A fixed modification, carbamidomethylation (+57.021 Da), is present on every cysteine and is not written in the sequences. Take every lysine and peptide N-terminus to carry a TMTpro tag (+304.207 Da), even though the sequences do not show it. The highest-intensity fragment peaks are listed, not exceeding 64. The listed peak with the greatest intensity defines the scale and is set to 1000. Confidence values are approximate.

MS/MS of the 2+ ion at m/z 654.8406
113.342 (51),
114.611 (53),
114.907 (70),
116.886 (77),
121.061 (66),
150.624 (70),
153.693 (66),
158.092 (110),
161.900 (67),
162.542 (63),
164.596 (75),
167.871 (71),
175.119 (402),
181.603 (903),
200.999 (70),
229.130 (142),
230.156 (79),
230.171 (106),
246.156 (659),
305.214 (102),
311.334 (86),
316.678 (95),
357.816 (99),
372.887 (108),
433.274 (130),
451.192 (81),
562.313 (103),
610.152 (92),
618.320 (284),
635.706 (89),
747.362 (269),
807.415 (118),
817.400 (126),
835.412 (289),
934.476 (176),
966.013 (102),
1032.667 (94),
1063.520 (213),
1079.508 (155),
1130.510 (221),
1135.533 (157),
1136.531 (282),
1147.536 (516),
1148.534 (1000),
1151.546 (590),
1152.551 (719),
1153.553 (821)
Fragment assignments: y(1) +R = 175.119 | y(2) +A = 246.156 | y(6) = 618.320 | y(7) +E = 747.362 | b(1) +Q = 433.274 | b(2) +E = 562.313 | b(5) +EGS = 835.412 | b(6) +V = 934.476 | b(7) +E = 1063.520 | y(1)-NH3 = 158.092 | y(2)-NH3 = 229.130 | b(5)-H2O = 817.400 | a(5) = 807.415 | cleaved tag = 305.214
Candidate peptides:
#1 QEEGSVEAR [very high, 99%]
Modified residues: only the fixed ones | Elemental formula: C47[13C]7H90N14[15N]2O21 | Precursor mass error: +1.9 ppm | Share of listed intensity explained: 30% | Backbone bonds with an ion: 7 of 8 | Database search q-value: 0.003 | Neutral mass: 1307.667 Da | Termini: one end was not made by the enzyme

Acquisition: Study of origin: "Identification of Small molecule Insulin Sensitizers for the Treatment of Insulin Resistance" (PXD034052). The analysed material came from Mus musculus. Proteins were subjected to digestion with trypsin. The spectra come from Orbitrap Eclipse, and fragmentation was by HCD.